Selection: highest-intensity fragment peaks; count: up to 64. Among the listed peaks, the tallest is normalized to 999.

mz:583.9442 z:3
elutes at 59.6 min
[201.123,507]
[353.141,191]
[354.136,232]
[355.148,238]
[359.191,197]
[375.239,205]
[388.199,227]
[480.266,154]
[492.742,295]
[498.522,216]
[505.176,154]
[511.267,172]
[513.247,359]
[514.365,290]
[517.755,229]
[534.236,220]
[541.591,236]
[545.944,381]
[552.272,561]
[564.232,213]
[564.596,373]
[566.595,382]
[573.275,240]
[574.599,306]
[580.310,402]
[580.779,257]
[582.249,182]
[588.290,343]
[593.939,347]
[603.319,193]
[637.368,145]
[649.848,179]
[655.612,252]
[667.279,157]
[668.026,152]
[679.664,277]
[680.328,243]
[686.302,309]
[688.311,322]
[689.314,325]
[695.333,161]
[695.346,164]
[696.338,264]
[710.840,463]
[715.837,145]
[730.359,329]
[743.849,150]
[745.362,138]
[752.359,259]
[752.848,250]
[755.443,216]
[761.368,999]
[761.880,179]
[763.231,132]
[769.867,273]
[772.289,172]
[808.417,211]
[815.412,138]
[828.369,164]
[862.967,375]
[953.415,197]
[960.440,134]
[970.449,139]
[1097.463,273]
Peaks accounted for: 201.123 [a2], 354.136 [int(TDH)], 552.272 [y4], 564.232 [b5-18], 582.249 [b5], 695.333 [b6], 710.840 [y11^2], 752.359 [y12-18^2], 752.848 [y12-17^2], 761.368 [y12^2], 808.417 [b7], 828.369 [y6]
Putative IDs:
- DLTDHIINEFFEEK 0.98
Mods: none | Elemental formula: C79H116N18O27 | Calculated monoisotopic mass: 1748.8257 Da | Mass error: -8.5 ppm | Cleavages seen: 7 of 13 | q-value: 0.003 | Protein match: Uncharacterized protein (NEF87_002509, A0ABY6HRU5) | Position in protein: 99-112 | Taxon: Candidatus Lokiarchaeum

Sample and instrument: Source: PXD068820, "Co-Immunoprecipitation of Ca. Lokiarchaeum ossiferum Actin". The sample was obtained from Candidatus Lokiarchaeum ossiferum. The sample: material: formaldehyde-crosslinked cell lysate; treatment: anti-Lokiactin antibody pull-down; extract: immunoprecipitation, on-bead digest. The protease here was trypsin. Measured on timsTOF HT.